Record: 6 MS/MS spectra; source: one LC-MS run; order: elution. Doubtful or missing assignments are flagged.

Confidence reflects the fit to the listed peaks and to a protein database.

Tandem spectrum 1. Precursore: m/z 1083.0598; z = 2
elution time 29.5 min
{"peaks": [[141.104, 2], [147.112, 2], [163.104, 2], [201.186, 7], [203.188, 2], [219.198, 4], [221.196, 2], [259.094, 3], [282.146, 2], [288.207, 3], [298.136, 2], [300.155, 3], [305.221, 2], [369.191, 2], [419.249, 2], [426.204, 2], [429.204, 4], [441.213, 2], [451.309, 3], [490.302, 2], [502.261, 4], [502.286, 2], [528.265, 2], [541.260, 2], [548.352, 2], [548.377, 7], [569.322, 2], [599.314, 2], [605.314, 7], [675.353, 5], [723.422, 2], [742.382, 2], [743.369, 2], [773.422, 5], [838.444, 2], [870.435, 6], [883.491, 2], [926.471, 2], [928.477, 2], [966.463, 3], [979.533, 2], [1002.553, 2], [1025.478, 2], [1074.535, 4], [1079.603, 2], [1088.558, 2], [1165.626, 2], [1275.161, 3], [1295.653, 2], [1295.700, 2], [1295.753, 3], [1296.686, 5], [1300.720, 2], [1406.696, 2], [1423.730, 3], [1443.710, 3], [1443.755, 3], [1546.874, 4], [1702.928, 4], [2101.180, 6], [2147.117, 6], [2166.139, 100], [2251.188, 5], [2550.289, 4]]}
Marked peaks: 675.353 y5; 1002.553 y8 +LVD; 1295.700 y11 +PPV; 838.444 y14²⁺ +N(deam)HQ; 419.249 b1 +(itraq8)-N; 605.314 b3 +AN(deam); 742.382 b4 +H; 870.435 b5 +Q
Assignment: (itraq8)-NAN(deam)HQPPVLVDLSWNR [tentative]

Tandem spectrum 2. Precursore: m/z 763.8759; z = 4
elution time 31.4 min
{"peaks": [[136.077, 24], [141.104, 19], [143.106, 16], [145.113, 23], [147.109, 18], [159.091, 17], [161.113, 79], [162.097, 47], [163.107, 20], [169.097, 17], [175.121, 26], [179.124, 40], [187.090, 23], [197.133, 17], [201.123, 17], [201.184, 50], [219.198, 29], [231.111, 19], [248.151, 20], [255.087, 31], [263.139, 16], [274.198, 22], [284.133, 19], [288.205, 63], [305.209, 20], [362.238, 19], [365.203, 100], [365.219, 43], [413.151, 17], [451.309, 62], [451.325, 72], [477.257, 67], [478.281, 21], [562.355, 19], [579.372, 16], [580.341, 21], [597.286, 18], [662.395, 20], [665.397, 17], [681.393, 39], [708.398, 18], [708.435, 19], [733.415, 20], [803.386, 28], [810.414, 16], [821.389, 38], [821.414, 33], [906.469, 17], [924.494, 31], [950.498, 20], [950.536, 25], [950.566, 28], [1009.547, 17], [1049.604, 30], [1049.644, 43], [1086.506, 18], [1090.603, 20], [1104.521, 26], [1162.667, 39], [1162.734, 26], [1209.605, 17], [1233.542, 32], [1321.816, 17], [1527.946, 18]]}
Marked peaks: 451.325 y1 +K(itraq8); 924.494 y5; 1209.605 y8 +EGV; 362.238 b1 +(itraq8)-G; 477.257 b2 +N(deam); 821.414 b5 +WGT; 1104.521 b8 +PAD; 562.355 y2-H2O; 906.469 y5-H2O; 803.386 b5-H2O; 1086.506 b8-H2O; 159.091 Imm-W
Assignment: (itraq8)-GN(deam)WGTPADEIAPVTEEGVNETEK(itraq8) [leaning]

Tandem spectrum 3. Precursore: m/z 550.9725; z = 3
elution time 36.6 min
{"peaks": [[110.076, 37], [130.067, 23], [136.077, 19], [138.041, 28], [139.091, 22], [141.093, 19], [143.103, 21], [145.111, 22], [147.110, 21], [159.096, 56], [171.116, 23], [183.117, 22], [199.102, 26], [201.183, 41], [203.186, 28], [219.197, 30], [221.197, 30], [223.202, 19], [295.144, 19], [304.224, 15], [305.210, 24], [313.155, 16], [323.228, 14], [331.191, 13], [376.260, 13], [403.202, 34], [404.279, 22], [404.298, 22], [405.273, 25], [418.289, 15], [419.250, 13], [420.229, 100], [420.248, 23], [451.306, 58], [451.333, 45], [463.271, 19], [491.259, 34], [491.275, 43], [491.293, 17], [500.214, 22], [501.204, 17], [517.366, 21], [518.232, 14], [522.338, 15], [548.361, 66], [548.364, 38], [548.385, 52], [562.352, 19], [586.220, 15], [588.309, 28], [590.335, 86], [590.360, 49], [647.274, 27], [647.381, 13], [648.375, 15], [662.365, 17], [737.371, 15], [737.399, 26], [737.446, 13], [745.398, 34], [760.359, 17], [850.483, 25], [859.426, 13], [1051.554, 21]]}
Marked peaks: 403.202 y3 +NNR; 518.232 y4 +N(deam); 647.274 y5 +E; 760.359 y6 +I; 859.426 y7 +V; 404.279 b1 +(itraq8)-V; 517.366 b2 +I; 501.204 y4-NH3; 305.210 intact tag
Assignment: (itraq8)-VIFQVIEN(deam)NNR [leaning] / (itraq8)-VIFQVIENNN(deam)R [doubtful]
Same sequence; the site is what is uncertain.

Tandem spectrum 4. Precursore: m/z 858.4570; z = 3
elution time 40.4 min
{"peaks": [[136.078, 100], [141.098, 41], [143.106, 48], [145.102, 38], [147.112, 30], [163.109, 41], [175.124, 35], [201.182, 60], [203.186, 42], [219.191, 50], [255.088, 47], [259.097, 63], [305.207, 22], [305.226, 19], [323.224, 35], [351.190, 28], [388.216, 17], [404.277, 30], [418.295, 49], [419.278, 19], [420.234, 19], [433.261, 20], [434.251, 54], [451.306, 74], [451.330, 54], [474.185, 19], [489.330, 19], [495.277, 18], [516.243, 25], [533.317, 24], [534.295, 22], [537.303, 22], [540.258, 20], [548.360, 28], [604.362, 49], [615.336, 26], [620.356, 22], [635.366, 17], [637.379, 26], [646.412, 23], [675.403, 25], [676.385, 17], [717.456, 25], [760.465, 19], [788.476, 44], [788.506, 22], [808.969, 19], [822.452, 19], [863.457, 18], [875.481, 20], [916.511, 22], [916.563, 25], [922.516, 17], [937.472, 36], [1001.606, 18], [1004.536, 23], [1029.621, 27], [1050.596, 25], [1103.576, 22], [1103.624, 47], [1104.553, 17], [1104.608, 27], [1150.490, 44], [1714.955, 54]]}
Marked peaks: 1050.596 y6; 434.251 b1 +(itraq8)-E; 604.362 b3 +IG; 717.456 b4 +L; 788.476 b5 +A; 136.078 Imm-Y
Assignment: (itraq8)-EIGLASNNIGSYIN(deam)GQWK(itraq8) [doubtful]

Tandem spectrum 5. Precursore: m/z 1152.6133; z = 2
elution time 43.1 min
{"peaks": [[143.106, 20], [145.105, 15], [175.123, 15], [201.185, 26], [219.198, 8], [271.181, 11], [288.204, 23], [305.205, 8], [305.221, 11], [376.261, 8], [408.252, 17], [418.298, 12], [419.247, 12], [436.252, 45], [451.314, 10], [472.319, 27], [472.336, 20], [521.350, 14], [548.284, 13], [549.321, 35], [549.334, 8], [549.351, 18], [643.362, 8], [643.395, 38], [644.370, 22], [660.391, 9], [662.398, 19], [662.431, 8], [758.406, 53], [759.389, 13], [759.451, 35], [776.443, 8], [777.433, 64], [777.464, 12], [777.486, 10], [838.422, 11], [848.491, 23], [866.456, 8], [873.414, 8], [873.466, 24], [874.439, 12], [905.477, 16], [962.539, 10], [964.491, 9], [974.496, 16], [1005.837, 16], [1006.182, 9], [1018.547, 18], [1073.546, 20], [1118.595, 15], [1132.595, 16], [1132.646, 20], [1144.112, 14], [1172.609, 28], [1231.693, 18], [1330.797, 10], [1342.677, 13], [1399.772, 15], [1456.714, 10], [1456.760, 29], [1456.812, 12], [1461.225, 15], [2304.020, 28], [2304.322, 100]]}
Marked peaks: 288.204 y2 +LR; 472.319 y4 +AI; 643.395 y6 +GN; 758.406 y7 +D; 974.496 y9 +TN(deam); 1073.546 y10 +V; 1172.609 y11 +V; 643.362 y12²⁺ +I; 1399.772 y14 +GG; 1456.760 y15 +G; 436.252 b1 +(itraq8)-M; 549.334 b2 +L; 662.431 b3 +L; 777.433 b4 +D; 848.491 b5 +A; 962.539 b7 +GG; 1132.646 b9 +GI; 1231.693 b10 +V; 1330.797 b11 +V; 271.181 y2-NH3; 759.451 b4-H2O; 408.252 a1; 521.350 a2; 1144.112 precursor-NH3²⁺
Assignment: (itraq8)-MLLDAGGGIVVTN(deam)DGNAILR [leaning] / (itraq8)-MLLDAGGGIVVTNDGN(deam)AILR [doubtful]
Same sequence; the site is what is uncertain.

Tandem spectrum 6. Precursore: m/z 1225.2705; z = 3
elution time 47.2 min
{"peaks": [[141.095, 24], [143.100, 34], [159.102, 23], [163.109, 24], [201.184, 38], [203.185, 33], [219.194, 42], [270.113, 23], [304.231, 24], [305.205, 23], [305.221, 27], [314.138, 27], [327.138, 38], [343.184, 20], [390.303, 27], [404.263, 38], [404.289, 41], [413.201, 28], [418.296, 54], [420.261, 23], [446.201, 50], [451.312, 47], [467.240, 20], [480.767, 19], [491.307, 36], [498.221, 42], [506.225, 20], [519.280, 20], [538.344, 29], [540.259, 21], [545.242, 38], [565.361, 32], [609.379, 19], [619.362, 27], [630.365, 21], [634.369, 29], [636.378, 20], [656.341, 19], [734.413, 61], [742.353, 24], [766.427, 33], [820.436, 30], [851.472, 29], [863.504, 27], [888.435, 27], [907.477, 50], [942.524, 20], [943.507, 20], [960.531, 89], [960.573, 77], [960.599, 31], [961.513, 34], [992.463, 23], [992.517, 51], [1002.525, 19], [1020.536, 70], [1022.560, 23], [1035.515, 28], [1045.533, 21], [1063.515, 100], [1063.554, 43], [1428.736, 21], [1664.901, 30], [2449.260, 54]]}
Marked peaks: 451.312 y1 +K(itraq8); 565.361 y3 +GG; 766.427 y5 +NS; 960.531 y7 +PP; 480.767 y7²⁺; 491.307 b2 +(itraq8)-VS; 619.362 b3 +Q; 1063.515 b8; 634.369 y4-H2O; 942.524 y7-H2O; 943.507 y7-NH3
Assignment: (itraq8)-VSQN(deam)GSNAPGDGFAFFIAPTDTTIPPNSGGK(itraq8) [leaning] / (itraq8)-VSQNGSN(deam)APGDGFAFFIAPTDTTIPPNSGGK(itraq8) [doubtful]
Same sequence; the site is what is uncertain.

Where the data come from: The sample was prepared from Arachis hypogaea. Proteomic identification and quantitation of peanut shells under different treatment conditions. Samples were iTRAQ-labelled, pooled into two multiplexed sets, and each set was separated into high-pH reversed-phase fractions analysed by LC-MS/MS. Conditions of this sample: run type: fraction series; material: shell; extract: high-pH reversed-phase peptide fraction; itraq channels: mixed treatment conditions. For digestion, trypsin was used. Analysis was carried out on TripleTOF 5600.